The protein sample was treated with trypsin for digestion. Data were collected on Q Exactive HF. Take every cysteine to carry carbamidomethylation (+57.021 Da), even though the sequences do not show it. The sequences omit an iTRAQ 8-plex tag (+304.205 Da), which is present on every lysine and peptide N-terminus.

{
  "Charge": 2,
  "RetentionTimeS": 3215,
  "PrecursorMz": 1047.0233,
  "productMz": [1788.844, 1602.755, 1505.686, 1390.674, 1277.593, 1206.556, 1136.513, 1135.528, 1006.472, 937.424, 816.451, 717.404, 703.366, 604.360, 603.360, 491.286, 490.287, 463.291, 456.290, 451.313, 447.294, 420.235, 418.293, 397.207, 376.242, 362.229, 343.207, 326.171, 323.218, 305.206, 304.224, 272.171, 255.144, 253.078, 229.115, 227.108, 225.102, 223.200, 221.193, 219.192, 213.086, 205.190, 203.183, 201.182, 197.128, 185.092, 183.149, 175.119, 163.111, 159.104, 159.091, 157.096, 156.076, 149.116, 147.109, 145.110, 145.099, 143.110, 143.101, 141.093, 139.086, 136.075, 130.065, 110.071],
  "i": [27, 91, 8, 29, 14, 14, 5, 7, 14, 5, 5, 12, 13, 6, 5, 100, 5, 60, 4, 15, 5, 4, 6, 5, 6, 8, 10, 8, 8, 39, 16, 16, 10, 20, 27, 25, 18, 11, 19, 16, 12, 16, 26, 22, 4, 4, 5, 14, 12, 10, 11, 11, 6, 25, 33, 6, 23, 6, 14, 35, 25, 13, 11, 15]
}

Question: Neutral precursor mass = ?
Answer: Neutral mass: 2092.032 Da; formula: (m/z − 1.00728) × 2.

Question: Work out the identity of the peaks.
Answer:
159.091 → W immonium
175.119 → y1
185.092 → int(PD-CO)
213.086 → int(PD)
229.115 → int(DI)
255.144 → y2-NH3
272.171 → y2
326.171 → int(PDI)
343.207 → y3
397.207 → int(PDIA)
456.290 → y4
463.291 → a1
491.286 → b1
603.360 → y5
703.366 → b3
717.404 → y6
816.451 → b4
1006.472 → y8
1135.528 → y9
1206.556 → y10
1277.593 → y11
1390.674 → y12
1505.686 → y13
1602.755 → y14

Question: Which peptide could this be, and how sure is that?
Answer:
#1 WPDIAAECENFLAPR	99%

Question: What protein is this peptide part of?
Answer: Alpha-amylase (C7M84_003334, A0A3R7QGA4), residues 37 to 51 (other genes whose proteins hold it: 1).

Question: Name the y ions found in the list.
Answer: y1, y2, y3, y4, y5, y6, y8, y9, y10, y11, y12, y13 and y14.

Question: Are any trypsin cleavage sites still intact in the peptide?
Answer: None present.